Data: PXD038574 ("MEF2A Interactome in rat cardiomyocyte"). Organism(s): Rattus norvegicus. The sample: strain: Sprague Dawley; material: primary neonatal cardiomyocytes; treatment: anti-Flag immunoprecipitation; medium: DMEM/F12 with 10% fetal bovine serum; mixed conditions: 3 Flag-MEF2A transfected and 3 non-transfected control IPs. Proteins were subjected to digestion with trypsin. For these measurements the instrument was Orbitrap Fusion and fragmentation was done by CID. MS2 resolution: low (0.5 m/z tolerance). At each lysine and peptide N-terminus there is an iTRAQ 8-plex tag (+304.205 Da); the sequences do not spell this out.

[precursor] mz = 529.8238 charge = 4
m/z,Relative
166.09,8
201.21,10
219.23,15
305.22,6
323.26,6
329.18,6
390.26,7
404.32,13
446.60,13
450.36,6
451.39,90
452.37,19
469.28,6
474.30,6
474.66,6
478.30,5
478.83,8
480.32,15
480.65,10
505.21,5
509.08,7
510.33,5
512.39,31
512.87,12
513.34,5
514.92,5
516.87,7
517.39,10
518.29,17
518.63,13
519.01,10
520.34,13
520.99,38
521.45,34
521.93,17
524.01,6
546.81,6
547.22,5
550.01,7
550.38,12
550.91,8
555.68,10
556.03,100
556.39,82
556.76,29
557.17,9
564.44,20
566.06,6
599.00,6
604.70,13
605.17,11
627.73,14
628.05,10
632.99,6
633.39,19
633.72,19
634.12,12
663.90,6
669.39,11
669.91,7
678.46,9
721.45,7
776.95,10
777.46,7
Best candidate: VLSADDKTNIK
Estimated confidence: 0.99
Chemical formula: C72[13C]21H162N23[15N]3O28; Error: -0.3 ppm; Matched intensity: 21%; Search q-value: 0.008
Marked peaks: 451.39 (y1 +K), 564.44 (y2 +I), 678.46 (y3 +N), 663.90 (y6(2+) +DKT), 721.45 (y7(2+) +D), 404.32 (b1 +V), 517.39 (b2 +L), 669.39 (b7(2+)), 776.95 (b9(2+) +TN), 452.37 (y1+i)